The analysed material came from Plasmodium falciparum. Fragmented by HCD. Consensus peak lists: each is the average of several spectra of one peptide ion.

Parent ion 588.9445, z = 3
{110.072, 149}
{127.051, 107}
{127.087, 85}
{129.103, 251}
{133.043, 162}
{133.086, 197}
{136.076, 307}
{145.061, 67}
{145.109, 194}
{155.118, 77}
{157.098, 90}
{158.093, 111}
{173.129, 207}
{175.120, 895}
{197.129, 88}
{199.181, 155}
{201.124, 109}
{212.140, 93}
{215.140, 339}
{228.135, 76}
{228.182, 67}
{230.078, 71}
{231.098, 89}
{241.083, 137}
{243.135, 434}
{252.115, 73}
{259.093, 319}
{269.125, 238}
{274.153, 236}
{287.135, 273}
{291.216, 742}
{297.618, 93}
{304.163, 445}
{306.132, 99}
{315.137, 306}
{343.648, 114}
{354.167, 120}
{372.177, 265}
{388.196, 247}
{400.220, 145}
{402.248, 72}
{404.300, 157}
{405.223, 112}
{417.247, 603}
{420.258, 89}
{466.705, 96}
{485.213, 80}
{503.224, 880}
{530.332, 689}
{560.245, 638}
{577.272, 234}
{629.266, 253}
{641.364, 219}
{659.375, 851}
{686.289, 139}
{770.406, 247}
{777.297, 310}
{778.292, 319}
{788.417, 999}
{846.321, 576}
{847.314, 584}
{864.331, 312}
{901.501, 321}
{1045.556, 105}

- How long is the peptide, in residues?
  Number of residues: 14.

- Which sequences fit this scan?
  (itraq4)-ENDGC(cam)GSLEELIER
ID confidence: 99%

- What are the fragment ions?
  127.051 = internal GS-H2O, 133.043 = immonium C(cam), 145.061 = internal GS, 145.109 = cleaved tag, 158.093 = y1-NH3, 173.129 = internal SL-CO, 175.120 = y1, 201.124 = internal SL, 215.140 = internal LE-CO, 230.078 = internal ND, 231.098 = internal EE-CO, 241.083 = internal EE-H2O, 243.135 = internal LE, 259.093 = internal EE, 274.153 = b1, 287.135 = y2-NH3, 304.163 = y2, 354.167 = internal LEE-H2O, 372.177 = internal LEE, 388.196 = b2, 400.220 = y3-NH3, 417.247 = y3, 485.213 = b3-H2O, 503.224 = b3, 530.332 = y4, 560.245 = b4, 641.364 = y5-H2O, 659.375 = y5, 770.406 = y6-H2O, 777.297 = b6, 788.417 = y6, 846.321 = b7-H2O, 847.314 = b7-H2O isotope, 864.331 = b7, 901.501 = y7, 1045.556 = y9

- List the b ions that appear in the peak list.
  b1, b2, b3, b4, b6 and b7.

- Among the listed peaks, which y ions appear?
  y1, y2, y3, y4, y5, y6, y7 and y9.